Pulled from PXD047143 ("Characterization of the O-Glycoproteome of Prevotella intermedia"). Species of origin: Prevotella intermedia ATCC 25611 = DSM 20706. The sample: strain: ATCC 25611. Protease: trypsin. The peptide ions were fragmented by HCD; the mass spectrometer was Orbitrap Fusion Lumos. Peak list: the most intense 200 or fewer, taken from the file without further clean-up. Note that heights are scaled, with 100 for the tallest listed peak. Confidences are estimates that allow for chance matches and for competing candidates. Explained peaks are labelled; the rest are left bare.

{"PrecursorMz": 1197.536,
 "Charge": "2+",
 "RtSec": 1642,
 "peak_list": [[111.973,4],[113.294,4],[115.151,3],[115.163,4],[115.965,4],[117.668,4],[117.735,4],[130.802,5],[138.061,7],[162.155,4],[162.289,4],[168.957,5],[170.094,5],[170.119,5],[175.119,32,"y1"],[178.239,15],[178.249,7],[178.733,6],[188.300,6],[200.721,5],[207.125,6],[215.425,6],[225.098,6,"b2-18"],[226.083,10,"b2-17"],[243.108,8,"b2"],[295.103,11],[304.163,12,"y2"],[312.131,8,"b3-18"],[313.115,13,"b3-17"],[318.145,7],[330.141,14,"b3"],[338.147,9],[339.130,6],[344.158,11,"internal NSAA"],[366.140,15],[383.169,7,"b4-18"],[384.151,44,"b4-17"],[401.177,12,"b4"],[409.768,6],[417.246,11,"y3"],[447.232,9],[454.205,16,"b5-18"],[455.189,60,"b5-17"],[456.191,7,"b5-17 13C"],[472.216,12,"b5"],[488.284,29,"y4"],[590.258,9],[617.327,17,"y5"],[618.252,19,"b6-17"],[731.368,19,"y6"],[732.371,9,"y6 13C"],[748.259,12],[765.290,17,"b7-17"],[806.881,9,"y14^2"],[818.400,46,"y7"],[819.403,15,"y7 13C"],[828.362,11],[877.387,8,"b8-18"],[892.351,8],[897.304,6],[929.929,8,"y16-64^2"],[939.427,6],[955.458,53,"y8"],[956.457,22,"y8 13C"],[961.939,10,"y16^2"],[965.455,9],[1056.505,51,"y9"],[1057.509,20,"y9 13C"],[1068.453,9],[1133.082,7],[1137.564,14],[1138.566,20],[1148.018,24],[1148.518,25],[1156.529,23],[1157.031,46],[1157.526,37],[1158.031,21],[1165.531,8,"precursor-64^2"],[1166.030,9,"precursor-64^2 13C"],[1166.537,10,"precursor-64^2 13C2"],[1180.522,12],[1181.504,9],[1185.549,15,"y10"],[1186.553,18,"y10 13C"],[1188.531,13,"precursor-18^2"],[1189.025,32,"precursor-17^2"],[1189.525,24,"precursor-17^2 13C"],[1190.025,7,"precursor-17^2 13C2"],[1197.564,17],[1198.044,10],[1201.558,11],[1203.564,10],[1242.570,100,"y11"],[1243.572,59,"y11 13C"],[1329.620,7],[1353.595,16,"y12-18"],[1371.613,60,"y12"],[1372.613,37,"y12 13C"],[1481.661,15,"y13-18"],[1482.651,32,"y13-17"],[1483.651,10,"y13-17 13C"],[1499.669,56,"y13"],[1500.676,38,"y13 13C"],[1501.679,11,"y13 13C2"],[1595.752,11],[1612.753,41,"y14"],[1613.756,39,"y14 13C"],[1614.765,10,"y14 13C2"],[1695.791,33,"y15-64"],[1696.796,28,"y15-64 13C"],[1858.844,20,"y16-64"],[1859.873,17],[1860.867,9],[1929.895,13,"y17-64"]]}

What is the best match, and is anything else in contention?
1) QNSAAYM[Oxidation]LQEGETHSNEALER	very high, 99%

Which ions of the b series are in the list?
b2, b3, b4 and b5.

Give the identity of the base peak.
The ion y11 gives the peak at m/z 1242.570; it corresponds to the last 11 residues (GETHSNEALER), charge 1+.